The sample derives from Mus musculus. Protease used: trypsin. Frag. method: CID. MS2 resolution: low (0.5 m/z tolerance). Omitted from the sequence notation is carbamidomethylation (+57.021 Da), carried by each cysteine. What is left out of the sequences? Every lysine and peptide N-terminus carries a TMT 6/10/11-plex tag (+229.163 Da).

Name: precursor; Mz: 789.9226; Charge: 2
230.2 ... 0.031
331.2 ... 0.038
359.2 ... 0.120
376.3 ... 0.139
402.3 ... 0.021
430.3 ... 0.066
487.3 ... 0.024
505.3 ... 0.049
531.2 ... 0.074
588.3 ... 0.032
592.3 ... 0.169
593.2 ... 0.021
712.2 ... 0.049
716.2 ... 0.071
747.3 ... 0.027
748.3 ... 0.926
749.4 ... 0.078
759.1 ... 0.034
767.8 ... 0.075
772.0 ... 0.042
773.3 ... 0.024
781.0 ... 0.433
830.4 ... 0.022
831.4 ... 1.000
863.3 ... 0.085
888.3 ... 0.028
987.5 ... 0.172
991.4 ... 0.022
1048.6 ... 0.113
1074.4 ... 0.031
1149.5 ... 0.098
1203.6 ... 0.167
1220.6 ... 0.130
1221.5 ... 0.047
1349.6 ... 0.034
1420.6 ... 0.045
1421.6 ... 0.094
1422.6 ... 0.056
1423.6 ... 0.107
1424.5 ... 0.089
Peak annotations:
- y1 +K, 376.3
- y2 +E, 505.3
- y3 +S, 592.3
- y5 +GV, 748.3
- y6 +D, 863.3
- y7 +Q, 991.4
- y8 +G, 1048.6
- y9 +T, 1149.5
- y10 +A, 1220.6
- b1 +E, 359.2
- b2 +A, 430.3
- b3 +T, 531.2
- b4 +G, 588.3
- b5 +Q, 716.2
- b6 +D, 831.4
- b7 +G, 888.3
- b8 +V, 987.5
- b9 +S, 1074.4
- a1, 331.2
- a2, 402.3
- b10 or y10-NH3, 1203.6
- precursor-H2O++, 781.0
- y3 iso1, 593.2
- y5 iso1, 749.4
- y10 iso1, 1221.5
Possible peptides:
- EATGQDGVSEK, 99%
Intensity explained: 85%
Cleavages seen: 10 of 10
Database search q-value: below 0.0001
Neutral mass: 1577.831 Da